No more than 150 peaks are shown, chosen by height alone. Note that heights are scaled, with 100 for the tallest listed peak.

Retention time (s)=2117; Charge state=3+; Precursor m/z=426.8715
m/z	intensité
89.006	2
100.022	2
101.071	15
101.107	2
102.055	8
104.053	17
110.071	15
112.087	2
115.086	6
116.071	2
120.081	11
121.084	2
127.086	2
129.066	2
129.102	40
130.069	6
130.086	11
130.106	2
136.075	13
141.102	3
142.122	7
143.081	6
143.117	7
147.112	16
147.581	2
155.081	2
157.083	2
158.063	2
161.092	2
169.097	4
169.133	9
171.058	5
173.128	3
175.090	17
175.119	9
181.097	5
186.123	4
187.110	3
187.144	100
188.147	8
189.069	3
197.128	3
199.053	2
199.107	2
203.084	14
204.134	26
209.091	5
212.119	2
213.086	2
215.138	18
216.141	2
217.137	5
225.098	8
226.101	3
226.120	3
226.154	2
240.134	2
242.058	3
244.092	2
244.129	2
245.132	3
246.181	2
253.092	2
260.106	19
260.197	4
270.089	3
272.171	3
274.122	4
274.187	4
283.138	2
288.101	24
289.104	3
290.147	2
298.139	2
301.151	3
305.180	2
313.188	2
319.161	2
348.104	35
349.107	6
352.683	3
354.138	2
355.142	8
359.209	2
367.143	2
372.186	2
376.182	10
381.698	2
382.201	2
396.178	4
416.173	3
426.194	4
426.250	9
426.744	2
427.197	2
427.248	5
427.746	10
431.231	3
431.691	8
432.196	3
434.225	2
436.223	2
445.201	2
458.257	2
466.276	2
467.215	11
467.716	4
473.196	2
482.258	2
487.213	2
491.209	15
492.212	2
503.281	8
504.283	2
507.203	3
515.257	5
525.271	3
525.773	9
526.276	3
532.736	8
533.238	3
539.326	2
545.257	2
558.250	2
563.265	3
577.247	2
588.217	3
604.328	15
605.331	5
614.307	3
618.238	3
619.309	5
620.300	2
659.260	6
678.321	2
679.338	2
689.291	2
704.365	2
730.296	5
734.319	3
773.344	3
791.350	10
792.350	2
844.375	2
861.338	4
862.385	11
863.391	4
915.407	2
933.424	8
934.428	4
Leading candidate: TLMAAGDKDGDGK
Confidence in the match: 99%
Modified residues: none; Precursor error: +0.4 ppm; Explained intensity: 41%; Bonds covered: 10 of 12; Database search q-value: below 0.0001; Order taken from the database: T1-L2, G6-D7
Peaks accounted for:
ion	m/z
immonium K	101.11
immonium M	104.05
y1-H2O	129.10
y1-NH3	130.09
y1-H2O iso1	130.11
y1	147.11
y2-H2O	186.12
y2-NH3	187.11
a2	187.14
a2 iso1	188.15
b2-H2O	197.13
y2	204.13
b2	215.14
b2 iso1	216.14
internal AGD	244.09
internal MAA	274.12
y3-H2O	301.15
y3	319.16
internal AGDK	372.19
y4	376.18
y8 2+	396.18
y10 2+	467.22
y10 2+ iso1	467.72
y5-H2O	473.20
y5	491.21
y5 iso1	492.21
y11 2+	532.74
y11 2+ iso1	533.24
y6	619.31
y8-H2O	773.34
y8	791.35
y8 iso1	792.35
y9-H2O	844.38
y9	862.39
y9 iso1	863.39
y10-H2O	915.41
y10	933.42
y10 iso1	934.43

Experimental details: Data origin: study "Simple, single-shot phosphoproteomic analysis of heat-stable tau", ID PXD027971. The study's record names Macaca mulatta and Rattus norvegicus. Sample details: material: dorsolateral prefrontal cortex; time: 25.3 years of age; age group: aged; extract: heat-stable fraction, total lysate (unenriched). Digestion of the proteins employed trypsin. The experiment used Q Exactive as its mass spectrometer.